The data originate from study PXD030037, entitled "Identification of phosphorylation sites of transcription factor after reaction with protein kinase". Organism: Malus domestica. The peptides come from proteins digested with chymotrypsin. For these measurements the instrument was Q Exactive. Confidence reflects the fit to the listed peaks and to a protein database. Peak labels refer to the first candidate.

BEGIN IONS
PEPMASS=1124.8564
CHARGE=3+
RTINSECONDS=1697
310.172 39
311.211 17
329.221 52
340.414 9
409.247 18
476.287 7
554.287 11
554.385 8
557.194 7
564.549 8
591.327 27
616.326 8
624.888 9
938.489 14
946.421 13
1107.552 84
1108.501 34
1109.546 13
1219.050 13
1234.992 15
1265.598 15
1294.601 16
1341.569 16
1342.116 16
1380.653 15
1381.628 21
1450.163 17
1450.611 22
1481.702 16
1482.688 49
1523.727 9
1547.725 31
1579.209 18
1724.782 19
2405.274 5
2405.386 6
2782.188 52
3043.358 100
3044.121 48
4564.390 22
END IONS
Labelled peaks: 310.172 is y2, 311.211 is b3-H2O, 329.221 is b3, 409.247 is y3, 476.287 is b4, 554.287 is y9²⁺, 591.327 is b5, 946.421 is b18²⁺, 1107.552 is y9, 1380.653 is y12, 1481.702 is y13, 1579.209 is y29²⁺, 1724.782 is y15, 2782.188 is y26
Candidate sequences:
#1 SKIFDTSSSSSSSSM(+15.99)LNQ(+0.98)TSGEPSERNDVKY, 55%
#2 SKIFDTSSSSSSSSM(+15.99)LN(+0.98)QTSGEPSERNDVKY, 25%